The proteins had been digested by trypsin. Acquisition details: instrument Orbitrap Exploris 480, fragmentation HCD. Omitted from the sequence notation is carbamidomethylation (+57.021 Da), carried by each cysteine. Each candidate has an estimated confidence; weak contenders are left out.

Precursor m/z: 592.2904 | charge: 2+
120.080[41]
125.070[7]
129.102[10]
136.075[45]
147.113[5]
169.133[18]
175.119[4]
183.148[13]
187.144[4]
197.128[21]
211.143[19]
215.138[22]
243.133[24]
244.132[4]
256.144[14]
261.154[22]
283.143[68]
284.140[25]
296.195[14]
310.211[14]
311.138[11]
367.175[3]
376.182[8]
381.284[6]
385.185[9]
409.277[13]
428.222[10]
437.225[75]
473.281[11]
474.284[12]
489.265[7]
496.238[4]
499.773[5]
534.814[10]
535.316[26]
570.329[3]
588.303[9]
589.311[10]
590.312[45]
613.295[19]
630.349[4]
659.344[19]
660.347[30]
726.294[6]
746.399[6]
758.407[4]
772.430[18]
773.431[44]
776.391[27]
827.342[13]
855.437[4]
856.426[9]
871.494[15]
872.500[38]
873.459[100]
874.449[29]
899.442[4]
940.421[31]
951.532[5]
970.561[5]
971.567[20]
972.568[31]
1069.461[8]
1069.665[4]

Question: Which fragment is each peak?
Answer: 147.113 [y1 +K]; 261.154 [y2 +N]; 376.182 [y3 +D]; 489.265 [y4 +I]; 590.312 [y5 +T]; 776.391 [y6 +W]; 437.225 [y7++ +P]; 311.138 [b2 +FY]; 129.102 [y1-H2O]; 855.437 [y7-H2O]; 428.222 [y7-H2O++]; 283.143 [a2]; 187.144 [internal-TI-CO]; 197.128 [internal-TI-H2O]; 215.138 [internal-TI]; 256.144 [internal-PW-CO]; 284.140 [internal-PW]; 367.175 [internal-PWT-H2O]; 385.185 [internal-PWT]; 613.295 [internal-PWTID]; 120.080 [Imm-F]; 136.075 [Imm-Y]

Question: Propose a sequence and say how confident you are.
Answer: {"FYPWTIDNK": "confident"}